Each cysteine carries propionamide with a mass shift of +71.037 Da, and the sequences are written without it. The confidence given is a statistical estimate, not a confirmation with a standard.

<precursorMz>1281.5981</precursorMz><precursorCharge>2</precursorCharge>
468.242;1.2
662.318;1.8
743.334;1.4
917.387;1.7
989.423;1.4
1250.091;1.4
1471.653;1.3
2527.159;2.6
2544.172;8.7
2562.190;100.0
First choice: QAFTDVATGSLGQGLGAACGM(+15.99)AYTGK
Conf.: uncertain, 60%
Neutral mass: 2561.182 Da
Peak identities: y4 468.242 | y7 743.334 | y8 917.387 | y15 1471.653 | precursor 2562.190

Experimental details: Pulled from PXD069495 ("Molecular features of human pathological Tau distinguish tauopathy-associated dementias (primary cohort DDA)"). This sample is of Homo sapiens origin. Experimental condition: material: cerebral cortex; clinical group: Alzheimer disease; extract: sarkosyl-insoluble fraction. Enzymatic digestion was performed using trypsin. The spectra were recorded on timsTOF Pro.